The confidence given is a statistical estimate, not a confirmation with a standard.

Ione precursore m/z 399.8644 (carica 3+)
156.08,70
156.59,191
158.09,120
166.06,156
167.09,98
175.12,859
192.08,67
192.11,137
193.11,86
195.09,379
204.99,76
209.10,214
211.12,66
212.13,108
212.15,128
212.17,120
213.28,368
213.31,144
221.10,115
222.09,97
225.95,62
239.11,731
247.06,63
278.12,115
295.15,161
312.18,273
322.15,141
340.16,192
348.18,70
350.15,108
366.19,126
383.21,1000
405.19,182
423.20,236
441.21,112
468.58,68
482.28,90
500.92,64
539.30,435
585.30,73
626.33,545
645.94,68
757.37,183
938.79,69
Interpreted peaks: y1 +R = 175.12, y2 +H = 312.18, y2^2 = 156.59, y3 +A = 383.21, y3^2 = 192.11, y4 +V = 482.28, y5 +G = 539.30, y6 +S = 626.33, y7 +M = 757.37, b2 +TH = 239.11, b3 +T = 340.16, b4 +T = 441.21, y1-NH3 = 158.09, y2-NH3 = 295.15, y3-NH3 = 366.19, b2-H2O = 221.10, b3-H2O = 322.15, b4-H2O = 423.20, a2 = 211.12, AH internal = 209.10
Proposed peptides:
1. THTTMSGVAHR (prob. 99%)
Formula: C48H80N18O16S
Theoretical neutral mass: 1196.5720 Da
Precursor error: -0.6 ppm
Bonds covered: 9 of 10
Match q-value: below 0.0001
Protein match: Propionyl-CoA carboxylase beta chain, mitochondrial (PCCB, P05166)
Precursor neutral mass: 1196.571 Da
Residues whose order the peaks leave open: T1-H2

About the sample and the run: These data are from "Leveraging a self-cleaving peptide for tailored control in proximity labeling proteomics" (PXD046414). The sample was obtained from Homo sapiens. The digest was prepared with trypsin. MS used: Q Exactive HF. Multiply charged fragments may be listed at their singly charged m/z, since the data were charge-deconvoluted.